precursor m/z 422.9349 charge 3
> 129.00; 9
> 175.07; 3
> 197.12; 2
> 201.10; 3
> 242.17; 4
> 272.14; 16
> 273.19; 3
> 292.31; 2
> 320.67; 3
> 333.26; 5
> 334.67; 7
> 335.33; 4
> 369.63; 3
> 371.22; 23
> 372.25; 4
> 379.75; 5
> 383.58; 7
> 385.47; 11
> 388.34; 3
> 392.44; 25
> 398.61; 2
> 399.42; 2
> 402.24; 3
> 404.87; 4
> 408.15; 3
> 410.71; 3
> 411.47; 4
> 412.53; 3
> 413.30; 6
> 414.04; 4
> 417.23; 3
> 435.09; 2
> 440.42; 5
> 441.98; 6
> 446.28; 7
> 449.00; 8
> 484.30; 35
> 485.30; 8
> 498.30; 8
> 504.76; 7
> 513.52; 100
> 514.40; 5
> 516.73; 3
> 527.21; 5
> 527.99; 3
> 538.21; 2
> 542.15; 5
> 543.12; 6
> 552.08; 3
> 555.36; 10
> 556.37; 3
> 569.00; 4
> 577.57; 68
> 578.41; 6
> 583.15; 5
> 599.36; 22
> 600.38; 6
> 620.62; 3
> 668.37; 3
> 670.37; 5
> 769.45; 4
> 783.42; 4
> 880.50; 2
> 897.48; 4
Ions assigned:
175.07: y1
242.17: b2
272.14: y2
334.67: b6²⁺
371.22: y3
372.25: y3+i
385.47: y7²⁺ or y10³⁺
392.44: b7²⁺
449.00: b8²⁺
484.30: y4
485.30: y4+i
513.52: y9²⁺
555.36: b5
556.37: b5+i
577.57: y10²⁺
599.36: y5
600.38: y5+i
668.37: b6
769.45: y7
783.42: b7
897.48: y8
ID: IKKQGLDIVPR
Certainty: very high, 99%
Other contenders: none found
Molecular formula: C57H103N17O15; Monoisotopic mass: 1265.7820 Da; Precursor mass error: +0.7 ppm; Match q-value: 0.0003; Order taken from the database: none

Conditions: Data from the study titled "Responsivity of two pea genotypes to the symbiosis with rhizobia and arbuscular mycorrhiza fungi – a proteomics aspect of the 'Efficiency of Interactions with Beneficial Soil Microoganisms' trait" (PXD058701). organism=Lathyrus oleraceus. Experimental condition: strain: k-3358 (low responsive); material: root; treatment: non-inoculated control; time: 4 weeks growth; medium: non-sterile soil. Protease used: trypsin. How were the spectra acquired? On LTQ Orbitrap, using CID. Fragment masses are of low resolution, good to about 0.5 m/z.